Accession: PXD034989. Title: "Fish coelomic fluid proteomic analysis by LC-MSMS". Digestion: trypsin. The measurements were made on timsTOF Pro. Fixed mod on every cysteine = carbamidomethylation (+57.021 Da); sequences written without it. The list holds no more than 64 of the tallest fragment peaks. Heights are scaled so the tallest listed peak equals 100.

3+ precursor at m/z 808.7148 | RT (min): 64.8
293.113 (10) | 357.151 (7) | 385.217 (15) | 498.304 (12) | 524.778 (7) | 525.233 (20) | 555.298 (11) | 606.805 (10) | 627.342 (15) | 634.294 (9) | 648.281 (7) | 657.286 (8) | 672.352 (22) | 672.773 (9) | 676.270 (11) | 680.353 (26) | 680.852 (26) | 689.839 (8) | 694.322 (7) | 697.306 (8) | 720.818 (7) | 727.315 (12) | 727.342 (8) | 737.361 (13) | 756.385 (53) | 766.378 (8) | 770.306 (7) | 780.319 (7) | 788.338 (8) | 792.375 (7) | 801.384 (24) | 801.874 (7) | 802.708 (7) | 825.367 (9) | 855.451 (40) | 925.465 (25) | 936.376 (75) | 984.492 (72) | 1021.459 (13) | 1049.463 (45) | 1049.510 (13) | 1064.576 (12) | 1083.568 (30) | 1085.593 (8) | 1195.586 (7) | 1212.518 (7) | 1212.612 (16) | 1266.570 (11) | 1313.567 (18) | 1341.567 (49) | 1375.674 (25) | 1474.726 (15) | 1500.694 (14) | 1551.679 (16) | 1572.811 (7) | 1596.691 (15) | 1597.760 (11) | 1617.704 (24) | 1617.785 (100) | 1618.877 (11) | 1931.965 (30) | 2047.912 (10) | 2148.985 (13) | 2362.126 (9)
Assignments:
ion	m/z
y3	385.217
y4	498.304
y5	627.342
y6	756.385
y7	855.451
y8	984.492
y9	1083.568
y10	1212.612
y10++	606.805
y11	1375.674
y13	1617.785
b8	936.376
b9	1049.463
b9++	525.233
b10	1212.518
b11	1341.567
b12++	720.818
y10-NH3	1195.586
y17-H2O	2047.912
a9	1021.459
a11	1313.567
prec-H2O+++	802.708
YE internal	293.113
Suggested sequence: MKVEGDM[+15.9949]EIYEVEVEELHTK - weak, 55% or M[+15.9949]KVEGDMEIYEVEVEELHTK - weak, 40%
Neutral mass: 2423.123 Da